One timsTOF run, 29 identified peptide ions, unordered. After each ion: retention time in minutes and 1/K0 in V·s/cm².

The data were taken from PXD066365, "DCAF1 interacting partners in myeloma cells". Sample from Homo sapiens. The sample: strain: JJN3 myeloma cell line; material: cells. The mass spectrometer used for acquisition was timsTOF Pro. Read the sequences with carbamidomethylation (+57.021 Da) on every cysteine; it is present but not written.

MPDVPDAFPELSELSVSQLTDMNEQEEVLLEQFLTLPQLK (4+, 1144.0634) RT 119.0 min; 1/K0 = 1.246
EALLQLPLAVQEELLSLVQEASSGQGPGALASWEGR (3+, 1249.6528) RT 119.0 min; 1/K0 = 1.222
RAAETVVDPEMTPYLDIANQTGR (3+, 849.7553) RT 89.4 min; 1/K0 = 0.928
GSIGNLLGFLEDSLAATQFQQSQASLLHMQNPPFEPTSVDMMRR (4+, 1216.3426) RT 116.5 min; 1/K0 = 1.198
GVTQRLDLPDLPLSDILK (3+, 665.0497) RT 104.5 min; 1/K0 = 0.852
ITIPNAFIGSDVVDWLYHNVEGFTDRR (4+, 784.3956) RT 116.2 min; 1/K0 = 0.971
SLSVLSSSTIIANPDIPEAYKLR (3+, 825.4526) RT 96.4 min; 1/K0 = 0.986
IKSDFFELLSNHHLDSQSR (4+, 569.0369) RT 81.2 min; 1/K0 = 0.863
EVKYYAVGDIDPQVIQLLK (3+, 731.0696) RT 100.8 min; 1/K0 = 0.933
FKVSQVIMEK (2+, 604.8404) RT 57.4 min; 1/K0 = 0.905
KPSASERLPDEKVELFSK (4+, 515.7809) RT 56.0 min; 1/K0 = 0.813
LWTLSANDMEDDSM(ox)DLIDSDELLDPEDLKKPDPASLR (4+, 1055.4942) RT 107.3 min; 1/K0 = 1.103
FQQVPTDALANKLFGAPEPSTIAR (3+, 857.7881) RT 94.2 min; 1/K0 = 0.982
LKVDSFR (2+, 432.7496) RT 39.5 min; 1/K0 = 0.783
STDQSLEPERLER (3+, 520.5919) RT 45.6 min; 1/K0 = 0.803
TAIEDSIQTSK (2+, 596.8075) RT 44.0 min; 1/K0 = 0.875
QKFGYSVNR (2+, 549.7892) RT 36.1 min; 1/K0 = 0.846
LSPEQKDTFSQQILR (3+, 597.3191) RT 62.5 min; 1/K0 = 0.819
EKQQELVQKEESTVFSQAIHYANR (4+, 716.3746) RT 82.7 min; 1/K0 = 0.958
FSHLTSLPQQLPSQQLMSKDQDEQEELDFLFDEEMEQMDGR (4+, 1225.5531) RT 108.4 min; 1/K0 = 1.058
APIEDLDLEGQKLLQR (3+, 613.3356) RT 88.2 min; 1/K0 = 0.889
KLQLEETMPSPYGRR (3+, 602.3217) RT 58.0 min; 1/K0 = 0.817
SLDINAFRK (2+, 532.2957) RT 54.2 min; 1/K0 = 0.850
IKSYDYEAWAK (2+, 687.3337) RT 58.5 min; 1/K0 = 0.953
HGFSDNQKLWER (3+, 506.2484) RT 46.7 min; 1/K0 = 0.796
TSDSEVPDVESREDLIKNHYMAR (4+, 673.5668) RT 66.4 min; 1/K0 = 0.915
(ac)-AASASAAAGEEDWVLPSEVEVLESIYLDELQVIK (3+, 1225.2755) RT 119.2 min; 1/K0 = 1.348
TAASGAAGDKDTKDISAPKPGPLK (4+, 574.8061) RT 40.8 min; 1/K0 = 0.825
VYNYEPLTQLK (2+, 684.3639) RT 73.9 min; 1/K0 = 0.963